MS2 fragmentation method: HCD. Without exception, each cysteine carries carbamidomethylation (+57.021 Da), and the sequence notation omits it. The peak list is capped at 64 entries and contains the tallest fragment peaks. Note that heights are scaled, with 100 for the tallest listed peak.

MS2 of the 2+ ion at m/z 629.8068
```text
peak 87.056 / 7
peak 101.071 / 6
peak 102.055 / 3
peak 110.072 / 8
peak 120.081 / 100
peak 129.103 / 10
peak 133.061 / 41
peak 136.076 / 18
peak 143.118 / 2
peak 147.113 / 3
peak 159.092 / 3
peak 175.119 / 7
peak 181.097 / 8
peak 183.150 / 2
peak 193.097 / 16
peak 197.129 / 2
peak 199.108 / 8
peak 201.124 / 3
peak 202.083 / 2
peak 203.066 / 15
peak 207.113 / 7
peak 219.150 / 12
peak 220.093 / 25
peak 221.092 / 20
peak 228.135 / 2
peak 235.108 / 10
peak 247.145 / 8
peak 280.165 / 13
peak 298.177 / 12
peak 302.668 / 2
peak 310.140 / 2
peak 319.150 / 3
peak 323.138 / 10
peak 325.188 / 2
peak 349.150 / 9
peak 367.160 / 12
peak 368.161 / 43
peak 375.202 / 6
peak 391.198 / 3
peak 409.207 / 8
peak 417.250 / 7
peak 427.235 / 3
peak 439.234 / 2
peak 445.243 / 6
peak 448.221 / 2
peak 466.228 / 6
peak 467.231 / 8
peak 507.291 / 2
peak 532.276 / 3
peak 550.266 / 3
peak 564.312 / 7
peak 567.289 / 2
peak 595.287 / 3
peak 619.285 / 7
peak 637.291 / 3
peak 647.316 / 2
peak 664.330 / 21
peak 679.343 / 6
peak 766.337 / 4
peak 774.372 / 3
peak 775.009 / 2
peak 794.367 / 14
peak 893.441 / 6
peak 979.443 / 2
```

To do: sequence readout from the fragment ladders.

Given a precursor m/z of 629.8068 and a charge of 2+, the neutral mass equals 1257.599 Da.

y ladder as read from the C-terminus, with water plus a proton (19.018) as the base:
y1 133.061: +114.043 = N
y2 220.093: +87.032 = S
y3 367.160: +147.067 = F
y4 466.228: +99.068 = V
y6 664.330: +198.102 = a gap, perhaps P + T
From the end of the y ladder to the whole peptide (MH+): 594.28 = unidentified residues

b ions read from the N-terminal end; the starting point is a proton (1.007):
b2 221.092: +220.085 = a gap, perhaps G + Y
b3 368.161: +147.069 = F
b4 467.231: +99.070 = V
b5 595.287: +128.056 = Q

That gives (220.085 Da)FVQ(198.102 Da)VFSN; these steps do not settle the rest.

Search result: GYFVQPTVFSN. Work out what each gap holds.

GY accounts for the 220.085 gap (calc. 220.085).
PT accounts for the 198.102 gap (calc. 198.100).
Peptide mass: 1257.603 Da (calculated).

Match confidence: 99%
Matched peaks: 87.056 is imm. N, 101.071 is imm. Q, 120.081 is imm. F, 133.061 is y1, 136.076 is imm. Y, 181.097 is internal PT-H2O, 193.097 is a2, 199.108 is internal PT, 201.124 is internal TV, 202.083 is y2-H2O, 203.066 is y2-NH3, 207.113 is internal FS-CO, 219.150 is internal FV-CO, 220.093 is y2, 221.092 is b2, 228.135 is internal VQ, 235.108 is internal FS, 247.145 is internal FV, 280.165 is internal PTV-H2O, 298.177 is internal PTV, 325.188 is internal VQP, 349.150 is y3-H2O, 367.160 is y3, 368.161 is b3, 375.202 is internal FVQ, 439.234 is a4, 445.243 is internal PTVF, 448.221 is y4-H2O, 466.228 is y4, 467.231 is b4, 532.276 is internal PTVFS, 567.289 is a5, 595.287 is b5, 664.330 is y6, 774.372 is y7-H2O